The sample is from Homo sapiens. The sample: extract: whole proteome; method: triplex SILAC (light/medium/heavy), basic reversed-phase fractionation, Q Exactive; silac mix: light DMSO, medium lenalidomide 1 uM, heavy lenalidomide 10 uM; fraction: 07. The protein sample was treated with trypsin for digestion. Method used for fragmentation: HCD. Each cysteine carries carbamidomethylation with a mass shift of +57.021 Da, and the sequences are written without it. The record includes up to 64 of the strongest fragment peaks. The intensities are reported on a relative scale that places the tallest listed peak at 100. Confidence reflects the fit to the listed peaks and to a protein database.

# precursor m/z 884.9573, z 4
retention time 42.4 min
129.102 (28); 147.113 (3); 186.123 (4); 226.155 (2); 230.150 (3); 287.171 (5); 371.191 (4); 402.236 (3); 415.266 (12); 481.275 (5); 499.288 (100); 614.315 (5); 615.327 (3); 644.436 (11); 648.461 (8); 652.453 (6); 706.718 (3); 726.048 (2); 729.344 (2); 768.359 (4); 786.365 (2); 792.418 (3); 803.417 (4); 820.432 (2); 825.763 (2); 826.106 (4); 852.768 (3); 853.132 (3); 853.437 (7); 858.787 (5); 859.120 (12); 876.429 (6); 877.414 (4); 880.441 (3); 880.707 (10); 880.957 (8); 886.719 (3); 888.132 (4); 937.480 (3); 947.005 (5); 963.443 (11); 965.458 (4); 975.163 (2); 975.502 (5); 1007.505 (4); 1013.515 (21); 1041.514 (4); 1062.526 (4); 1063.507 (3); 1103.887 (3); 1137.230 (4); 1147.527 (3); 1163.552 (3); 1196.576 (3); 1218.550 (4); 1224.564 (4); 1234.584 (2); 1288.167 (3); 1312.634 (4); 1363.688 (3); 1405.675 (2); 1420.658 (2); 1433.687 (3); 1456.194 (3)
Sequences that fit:
#1 KTGKPMINLYTDKDTGKPKGEATVSFDDPPSAK, 90%
Modified residues: none
Theoretical neutral mass: 3535.7868 Da
Precursor mass error: +3.7 ppm
Intensity explained: 66%
Protein: TATA-binding protein-associated factor 2N (TAF15, Q92804)
Neutral mass: 3535.800 Da
Residues whose order the peaks leave open: K1-T2, P5-D14, T15-K19, G20-E21, S25-F26, P30-A32
Ions assigned:
499.288 y5
129.102 y1-H2O
1013.515 b28³⁺
415.266 b4
859.120 b24³⁺ iso1
963.443 y9
880.707 p-NH3⁴⁺
880.957 p-NH3⁴⁺ iso1
975.502 b27³⁺ iso1
614.315 y6
287.171 b3
481.275 y5-H2O
858.787 b24³⁺
1041.514 y29³⁺
803.417 b14²⁺
1062.526 y10
186.123 internal GK
230.150 b2
402.236 y4
880.441 p-H2O⁴⁺
1163.552 y11
147.113 y1
1234.584 y12
226.155 internal KP
1420.658 y14
975.163 b27³⁺
729.344 y7
825.763 b23³⁺